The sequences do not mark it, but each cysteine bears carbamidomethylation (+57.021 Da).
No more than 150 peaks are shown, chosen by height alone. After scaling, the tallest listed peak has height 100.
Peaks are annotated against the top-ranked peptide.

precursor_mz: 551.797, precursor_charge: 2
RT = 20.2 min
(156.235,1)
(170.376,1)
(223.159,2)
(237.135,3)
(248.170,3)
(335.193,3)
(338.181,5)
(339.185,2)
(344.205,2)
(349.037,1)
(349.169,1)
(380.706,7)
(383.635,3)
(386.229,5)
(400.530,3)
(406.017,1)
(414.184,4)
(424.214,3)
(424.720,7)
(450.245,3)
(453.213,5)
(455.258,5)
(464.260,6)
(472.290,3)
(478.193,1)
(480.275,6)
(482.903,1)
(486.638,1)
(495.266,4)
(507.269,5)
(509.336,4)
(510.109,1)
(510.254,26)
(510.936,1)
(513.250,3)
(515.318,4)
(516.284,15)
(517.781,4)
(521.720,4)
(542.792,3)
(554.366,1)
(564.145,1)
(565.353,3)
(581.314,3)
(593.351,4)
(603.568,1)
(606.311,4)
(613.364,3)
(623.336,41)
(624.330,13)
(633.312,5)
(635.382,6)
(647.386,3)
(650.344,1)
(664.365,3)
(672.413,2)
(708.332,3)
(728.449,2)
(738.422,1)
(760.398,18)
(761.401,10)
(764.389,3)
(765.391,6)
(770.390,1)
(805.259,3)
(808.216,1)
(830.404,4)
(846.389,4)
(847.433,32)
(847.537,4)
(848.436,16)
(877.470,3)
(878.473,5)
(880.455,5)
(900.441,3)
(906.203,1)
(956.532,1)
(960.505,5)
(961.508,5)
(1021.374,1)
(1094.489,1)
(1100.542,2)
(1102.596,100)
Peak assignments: 380.706 y(6)^2, 424.214 y(7)^2, 507.269 y(9)-H2O^2, 510.254 y(4), 516.284 y(9)^2, 542.792 precursor-H2O^2, 565.353 a(6), 593.351 b(6), 606.311 y(5)-NH3, 623.336 y(5), 760.398 y(6), 761.401 y(6) 13C, 830.404 y(7)-NH3, 847.433 y(7), 848.436 y(7) 13C, 960.505 y(8), 961.508 y(8) 13C, 1102.596 precursor
Proposed sequence: AALSHIGFMR
Match confidence: very high
Lower-ranked matches: none
Calculated mass: 1101.5753 Da | Share of listed intensity explained: 62% | Observed mass: 1101.579 Da | Residues whose order the peaks leave open: G7-R10

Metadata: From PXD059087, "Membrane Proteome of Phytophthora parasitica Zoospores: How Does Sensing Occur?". Taxonomy: Phytophthora nicotianae. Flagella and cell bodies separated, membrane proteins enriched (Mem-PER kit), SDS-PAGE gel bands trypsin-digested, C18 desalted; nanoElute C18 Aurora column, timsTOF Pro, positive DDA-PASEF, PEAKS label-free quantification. Recorded for this sample: material: zoospore flagella membrane fraction; time: zoospore stage; medium: V8 liquid medium, then 2% water agar for 7 days, zoospores released in water; extract: membrane-enriched (Mem-PER), SDS-PAGE gel band in-gel tryptic digest. Digestion of the proteins employed trypsin. Which instrument? timsTOF Pro.